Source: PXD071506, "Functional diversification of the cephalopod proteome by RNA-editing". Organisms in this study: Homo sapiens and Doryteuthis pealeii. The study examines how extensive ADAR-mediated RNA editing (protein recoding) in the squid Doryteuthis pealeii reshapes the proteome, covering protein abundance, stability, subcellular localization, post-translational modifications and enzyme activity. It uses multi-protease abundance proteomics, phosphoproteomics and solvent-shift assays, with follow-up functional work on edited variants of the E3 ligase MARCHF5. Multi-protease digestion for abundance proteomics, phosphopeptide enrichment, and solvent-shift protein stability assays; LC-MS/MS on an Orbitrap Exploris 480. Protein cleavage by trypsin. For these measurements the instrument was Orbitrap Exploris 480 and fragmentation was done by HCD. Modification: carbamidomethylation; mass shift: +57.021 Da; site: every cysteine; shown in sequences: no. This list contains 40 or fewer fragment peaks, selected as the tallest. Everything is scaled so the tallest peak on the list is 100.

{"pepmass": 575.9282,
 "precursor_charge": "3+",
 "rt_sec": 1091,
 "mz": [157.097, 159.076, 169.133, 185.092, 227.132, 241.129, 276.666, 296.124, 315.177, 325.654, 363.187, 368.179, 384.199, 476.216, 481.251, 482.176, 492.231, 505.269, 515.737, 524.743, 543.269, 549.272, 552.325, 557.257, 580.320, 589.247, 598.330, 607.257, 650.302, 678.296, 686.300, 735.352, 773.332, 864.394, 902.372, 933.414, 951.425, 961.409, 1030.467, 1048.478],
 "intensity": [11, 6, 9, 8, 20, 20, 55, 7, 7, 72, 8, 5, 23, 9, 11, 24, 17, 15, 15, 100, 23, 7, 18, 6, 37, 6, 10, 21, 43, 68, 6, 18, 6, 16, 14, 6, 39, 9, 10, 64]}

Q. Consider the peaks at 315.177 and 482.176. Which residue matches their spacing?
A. Measured gap 166.999 versus residue mass 166.998: a match to serine (S) with phosphorylation.

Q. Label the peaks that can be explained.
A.
y(3) +SEK	363.187
y(4) +E	492.231
y(5) +D	607.257
y(6) +K	735.352
y(6)^2	368.179
y(7) +E	864.394
y(8) +S	951.425
y(8)^2	476.216
y(9) +P	1048.478
y(9)^2	524.743
b(2) +SA	159.076
b(3) +R	315.177
b(4) +S(ph)	482.176
b(6) +PV	678.296
y(5)-H2O	589.247
y(8)-H2O	933.414
y(9)-H2O	1030.467
y(9)-H2O^2	515.737
b(4)-H3PO4	384.199
b(5)-H3PO4	481.251
b(5)-H3PO4^2	241.129
b(6)-H3PO4	580.320
a(6)	650.302
precursor-H3PO4^3	543.269
internal PS-CO	157.097
internal PS	185.092
internal PSEKD	557.257
internal PSEKDE	686.300

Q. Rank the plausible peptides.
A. SARS(ph)PVPSEKDESEK
Confidence: near certain

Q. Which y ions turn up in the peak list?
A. y3, y4, y5, y6, y7, y8 and y9.